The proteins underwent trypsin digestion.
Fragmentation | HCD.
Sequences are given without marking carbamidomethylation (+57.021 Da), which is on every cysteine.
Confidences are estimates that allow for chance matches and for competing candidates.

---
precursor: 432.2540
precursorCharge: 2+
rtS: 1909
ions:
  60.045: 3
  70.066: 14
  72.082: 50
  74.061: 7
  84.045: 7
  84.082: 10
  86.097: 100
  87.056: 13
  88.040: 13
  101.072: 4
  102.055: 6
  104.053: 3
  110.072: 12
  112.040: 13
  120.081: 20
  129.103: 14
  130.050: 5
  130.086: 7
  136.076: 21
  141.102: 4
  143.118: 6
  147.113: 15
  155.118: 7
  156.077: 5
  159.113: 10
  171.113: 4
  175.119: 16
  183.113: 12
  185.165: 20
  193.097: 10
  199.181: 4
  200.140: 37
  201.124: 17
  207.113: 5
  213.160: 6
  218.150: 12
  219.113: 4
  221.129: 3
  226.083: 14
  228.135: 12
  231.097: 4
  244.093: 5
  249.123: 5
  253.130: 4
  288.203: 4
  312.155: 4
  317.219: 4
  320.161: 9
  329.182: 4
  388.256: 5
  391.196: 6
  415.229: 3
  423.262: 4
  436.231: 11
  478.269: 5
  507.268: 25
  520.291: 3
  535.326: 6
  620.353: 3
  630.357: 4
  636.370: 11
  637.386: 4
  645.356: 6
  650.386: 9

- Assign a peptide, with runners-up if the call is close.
  NLTFAVAK (high, 99%)

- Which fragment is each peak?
  147.113 is y1; 218.150 is y2; 317.219 is y3; 388.256 is y4; 535.326 is y5; 636.370 is y6; 228.135 is b2; 329.182 is b3; 129.103 is y1-H2O; 130.086 is y1-NH3; 201.124 is y2-NH3; 312.155 is b3-NH3; 87.056 is a1; 200.140 is a2; 143.118 is internal AV-CO; 171.113 is internal AV; 219.113 is internal FA; 221.129 is internal TF-CO; 249.123 is internal TF; 320.161 is internal TFA; 72.082 is imm V; 74.061 is imm T; 84.082 is imm K-NH3; 86.097 is imm L/I; 120.081 is imm F